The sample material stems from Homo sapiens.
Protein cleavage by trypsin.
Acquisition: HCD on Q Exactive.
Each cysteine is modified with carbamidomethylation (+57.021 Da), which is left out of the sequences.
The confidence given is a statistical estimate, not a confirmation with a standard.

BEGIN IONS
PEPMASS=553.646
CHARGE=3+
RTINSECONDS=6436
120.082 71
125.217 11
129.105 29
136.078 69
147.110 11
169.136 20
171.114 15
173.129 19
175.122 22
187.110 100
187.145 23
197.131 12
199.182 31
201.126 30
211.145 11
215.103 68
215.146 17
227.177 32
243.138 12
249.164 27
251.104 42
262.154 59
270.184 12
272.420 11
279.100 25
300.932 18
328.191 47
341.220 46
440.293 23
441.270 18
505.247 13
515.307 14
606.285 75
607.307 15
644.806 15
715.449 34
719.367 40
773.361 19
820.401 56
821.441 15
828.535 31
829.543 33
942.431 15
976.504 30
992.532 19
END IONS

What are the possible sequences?
DVLLLEGVTLTQDSR (confidence 0.99)

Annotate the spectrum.
a2 = 187.110 | y5 = 606.285 | b2 = 215.103 | y2 = 262.154 | y7 = 820.401 | b3 = 328.191 | y6 = 719.367 | y9 = 976.504 | b4 = 441.270 | y4 = 505.247

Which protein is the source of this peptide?
Prolyl 3-hydroxylase 3 (P3H3, Q8IVL6), residues 445 to 459.

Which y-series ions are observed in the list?
y2, y4, y5, y6, y7 and y9.

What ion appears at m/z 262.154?
m/z 262.154 is labelled y2, which refers to the last 2 residues (SR), charge 1+.

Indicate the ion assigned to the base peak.
You are looking at a2 at m/z 187.110, which corresponds to the first 2 residues (DV), charge 1+, minus CO.